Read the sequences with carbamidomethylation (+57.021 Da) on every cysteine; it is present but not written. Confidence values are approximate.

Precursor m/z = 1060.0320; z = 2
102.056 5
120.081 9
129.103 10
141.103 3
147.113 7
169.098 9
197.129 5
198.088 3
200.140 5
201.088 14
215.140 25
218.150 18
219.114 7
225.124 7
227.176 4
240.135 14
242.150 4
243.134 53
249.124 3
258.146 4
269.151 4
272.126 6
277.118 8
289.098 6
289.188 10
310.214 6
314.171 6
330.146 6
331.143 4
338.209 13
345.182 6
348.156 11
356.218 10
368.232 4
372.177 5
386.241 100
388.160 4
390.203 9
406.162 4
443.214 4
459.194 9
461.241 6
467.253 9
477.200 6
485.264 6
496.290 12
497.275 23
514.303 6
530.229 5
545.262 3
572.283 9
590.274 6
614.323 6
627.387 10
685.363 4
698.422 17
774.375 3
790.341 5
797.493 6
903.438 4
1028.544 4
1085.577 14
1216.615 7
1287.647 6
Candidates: {"ELIEFAEAMGCAVALQPAAK": "confident, 99%"}
PTMs: only the fixed ones
Molecular formula: C93H151N23O29S2
Calculated mass: 2118.0489 Da
Error: +0.2 ppm
Matched intensity: 84%
Cleavages seen: 15 of 19
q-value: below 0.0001
Protein: Pyruvate decarboxylase (cfp, P33287)
Measured neutral mass: 2118.049 Da
Stretches of unproven order: E1-L2, F5-E7, C11-A12
Fragment matches: a1 102.056, imm F 120.081, y1-H2O 129.103, PA-CO internal 141.103, y1 147.113, PA internal 169.098, y2-H2O 200.140, AE internal 201.088, a2 215.140, y2 218.150, FA internal 219.114, b2-H2O 225.124, LI internal 227.176, PAA internal 240.135, LQ internal 242.150, b2 243.134, EF-CO internal 249.124, AEA internal 272.126, EF internal 277.118, GCA internal 289.098, y3 289.188, EFA-H2O internal 330.146, CAV internal 331.143, b3-H2O 338.209, EFA internal 348.156, b3 356.218, y4-H2O 368.232, y4 386.241, IEF internal 390.203, IEFA internal 461.241, b4-H2O 467.253, EFAE internal 477.200, b4 485.264, y5-NH3 497.275, y5 514.303, b5-H2O 614.323, y6 627.387, b6-H2O 685.363, y7 698.422, y8 797.493, b8 903.438, y10 1028.544, y11 1085.577, y12 1216.615, y13 1287.647

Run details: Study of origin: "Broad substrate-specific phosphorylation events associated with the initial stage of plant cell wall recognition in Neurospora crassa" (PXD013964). Organism of origin: Neurospora crassa. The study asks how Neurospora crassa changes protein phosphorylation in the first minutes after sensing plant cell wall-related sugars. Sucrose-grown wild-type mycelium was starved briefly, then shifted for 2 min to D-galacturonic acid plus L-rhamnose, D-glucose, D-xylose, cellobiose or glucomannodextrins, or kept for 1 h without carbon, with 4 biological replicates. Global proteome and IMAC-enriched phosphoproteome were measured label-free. Sample details: strain: FGSC 2489; genotype: wild type; medium: Vogel's salts, pre-grown on 2% sucrose; treatment: cellobiose; dose: 0.5%; time: 2 minute. Digestion: trypsin. MS/MS acquired on Q Exactive.